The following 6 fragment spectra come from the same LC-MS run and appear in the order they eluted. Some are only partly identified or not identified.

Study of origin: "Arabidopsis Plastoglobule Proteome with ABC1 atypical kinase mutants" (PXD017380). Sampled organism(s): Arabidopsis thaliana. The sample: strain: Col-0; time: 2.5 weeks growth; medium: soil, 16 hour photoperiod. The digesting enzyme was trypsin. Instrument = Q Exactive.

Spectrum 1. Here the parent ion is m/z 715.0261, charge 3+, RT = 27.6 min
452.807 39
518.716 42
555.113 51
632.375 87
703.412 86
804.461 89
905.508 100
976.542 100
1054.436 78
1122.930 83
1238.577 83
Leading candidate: KPSYDSDSSSLATTASEKLR
Conf.: 0.90
Mods: none
Explained intensity: 69%
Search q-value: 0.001
Ions assigned: 518.716 b(10)-18^2 | 632.375 y(5) | 703.412 y(6) | 804.461 y(7) | 905.508 y(8) | 976.542 y(9) | 1054.436 b(10)

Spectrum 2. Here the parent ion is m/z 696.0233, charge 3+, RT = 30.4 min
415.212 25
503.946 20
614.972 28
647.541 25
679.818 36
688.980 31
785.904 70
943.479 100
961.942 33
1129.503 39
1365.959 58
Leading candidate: SIDSLVITKMDGTTNEHPK
Conf.: 0.60
Ions assigned: 679.818 y(12)^2 | 785.904 y(14)^2 | 943.479 y(17)^2 | 1129.503 y(10)

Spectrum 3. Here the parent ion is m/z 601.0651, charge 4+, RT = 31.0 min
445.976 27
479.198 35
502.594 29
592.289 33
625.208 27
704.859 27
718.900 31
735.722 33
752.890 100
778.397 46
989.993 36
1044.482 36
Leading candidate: TPPKDSTGIPHILEHSVLC(+57.02)GSR
Conf.: 0.60
Ions assigned: 479.198 y(4) | 592.289 y(5) | 752.890 y(13)^2 | 778.397 y(7) | 1044.482 y(9)

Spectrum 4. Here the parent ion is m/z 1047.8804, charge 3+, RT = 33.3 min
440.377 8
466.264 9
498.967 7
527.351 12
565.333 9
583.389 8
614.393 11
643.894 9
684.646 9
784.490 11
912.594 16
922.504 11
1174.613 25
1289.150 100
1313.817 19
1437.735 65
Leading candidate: TPAPVVTEASSEESGNTATAESIKGISPALVK
Conf.: 0.60
Ions assigned: 466.264 b(5) | 527.351 y(5) | 565.333 b(6) | 614.393 y(6) | 784.490 y(8) | 912.594 y(9) | 922.504 y(19)^2 | 1289.150 y(26)^2

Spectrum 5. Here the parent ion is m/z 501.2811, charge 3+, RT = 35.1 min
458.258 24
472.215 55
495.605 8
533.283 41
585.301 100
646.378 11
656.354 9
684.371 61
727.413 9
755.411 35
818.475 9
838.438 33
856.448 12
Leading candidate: AREDLVATLSEKLG
Conf.: 0.90
Mods: none
Explained intensity: 98%
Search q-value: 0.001
Ions assigned: 458.258 int. LSEK | 472.215 b(4) | 495.605 precursor-17^3 | 533.283 y(5) | 585.301 b(5) | 646.378 y(6) | 684.371 b(6) | 727.413 a(7) | 755.411 b(7) | 818.475 y(8) | 838.438 b(8)-18 | 856.448 b(8)

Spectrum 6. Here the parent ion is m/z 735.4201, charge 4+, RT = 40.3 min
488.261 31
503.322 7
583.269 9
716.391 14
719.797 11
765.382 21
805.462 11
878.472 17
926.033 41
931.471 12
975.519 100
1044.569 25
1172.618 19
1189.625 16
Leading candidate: TRDMIVTNLGAKPLVLQIPIGAEDVFK
Conf.: 0.90
Mods: none
Explained intensity: 83%
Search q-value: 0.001
Ions assigned: 488.261 y(9)^2 | 765.382 y(7) | 805.462 b(15)^2 | 878.472 y(8) | 926.033 b(17)^2 | 931.471 b(8) | 975.519 y(9) | 1044.569 b(9) | 1172.618 b(11)